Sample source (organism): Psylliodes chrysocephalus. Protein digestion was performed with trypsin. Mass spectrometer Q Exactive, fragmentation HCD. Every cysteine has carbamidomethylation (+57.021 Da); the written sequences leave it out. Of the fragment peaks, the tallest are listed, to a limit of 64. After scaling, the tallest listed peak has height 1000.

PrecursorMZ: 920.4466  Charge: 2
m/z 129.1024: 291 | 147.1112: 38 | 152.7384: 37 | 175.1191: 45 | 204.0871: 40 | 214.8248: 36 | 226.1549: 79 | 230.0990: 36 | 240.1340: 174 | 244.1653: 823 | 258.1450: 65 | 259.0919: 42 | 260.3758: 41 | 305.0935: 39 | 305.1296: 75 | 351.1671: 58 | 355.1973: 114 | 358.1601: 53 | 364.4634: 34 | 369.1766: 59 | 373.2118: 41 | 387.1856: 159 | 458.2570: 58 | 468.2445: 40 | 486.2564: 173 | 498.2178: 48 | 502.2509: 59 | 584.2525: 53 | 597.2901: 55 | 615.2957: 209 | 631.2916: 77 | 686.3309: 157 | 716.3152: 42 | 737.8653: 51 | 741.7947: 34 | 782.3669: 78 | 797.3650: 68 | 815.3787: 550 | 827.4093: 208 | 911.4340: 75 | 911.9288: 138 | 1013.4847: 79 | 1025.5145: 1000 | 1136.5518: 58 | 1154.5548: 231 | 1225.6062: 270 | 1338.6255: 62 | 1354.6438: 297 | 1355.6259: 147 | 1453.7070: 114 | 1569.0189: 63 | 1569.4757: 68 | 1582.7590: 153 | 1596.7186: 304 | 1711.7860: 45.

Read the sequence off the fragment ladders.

For precursor m/z 920.4466 and charge 2+: neutral mass 1838.879 Da.

Reading the y ions from the C-terminus, with water plus a proton (19.018) as the start:
y1 147.1112: +128.0934 = K
y2 244.1653: +97.0541 = P
y3 373.2118: +129.0465 = E
y4 502.2509: +129.0391 = E
y5 631.2916: +129.0407 = E
y7 827.4093: +196.1177 = perhaps P + V (order unknown)
y9 1025.5145: +198.1052 = perhaps P + T (order unknown)
y10 1154.5548: +129.0403 = E
y11 1225.6062: +71.0514 = A
y12 1354.6438: +129.0376 = E
y13 1453.7070: +99.0632 = V
y14 1582.7590: +129.0520 = E
y15 1711.7860: +129.0270 = E
Between the last y ion and the whole peptide (MH+): 128.10 = K

b-ion ladder, read starting at the N-terminus, from a single proton (1.007):
b2 258.1450: +257.1377 = perhaps E + K, or R + T (order unknown)
b3 387.1856: +129.0406 = E
b4 486.2564: +99.0708 = V
b5 615.2957: +129.0393 = E
b6 686.3309: +71.0352 = A
b7 815.3787: +129.0478 = E
b9 1013.4847: +198.1060 = perhaps P + T (order unknown)
b ion 1596.7186: +583.2339 = an unresolved gap
What remains between the final b ion and the whole peptide (MH+, less water)? 225.16 = perhaps K + P (order unknown)

The steps fix KEEVEAE(198.1060 Da)(196.1177 Da)EEEPK, where a mass stands for residues that they leave open.

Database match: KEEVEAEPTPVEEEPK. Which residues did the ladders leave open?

198.1060 Da is PT, whose residues add up to 198.100.
196.1177 Da is PV, whose residues add up to 196.121.
The whole peptide comes to 1838.879 Da, against 1838.879 measured.

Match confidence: 99%
Assignments: 147.1112 = y1 | 244.1653 = y2 | 373.2118 = y3 | 502.2509 = y4 | 631.2916 = y5 | 827.4093 = y7 | 1025.5145 = y9 | 1154.5548 = y10 | 1225.6062 = y11 | 1354.6438 = y12 | 1453.7070 = y13 | 1582.7590 = y14 | 1711.7860 = y15 | 258.1450 = b2 | 387.1856 = b3 | 486.2564 = b4 | 615.2957 = b5 | 686.3309 = b6 | 815.3787 = b7 | 1013.4847 = b9 | 1338.6255 = b12 | 1596.7186 = b14 | 129.1024 = y1-H2O | 226.1549 = y2-H2O | 355.1973 = y3-H2O | 1136.5518 = y10-H2O | 240.1340 = b2-H2O | 369.1766 = b3-H2O | 468.2445 = b4-H2O | 597.2901 = b5-H2O | 797.3650 = b7-H2O | 458.2570 = a4 | 911.4340 = precursor-H2O++ | 911.9288 = precursor-NH3++ | 259.0919 = internal-EE | 358.1601 = internal-EEV | 584.2525 = internal-PVEEE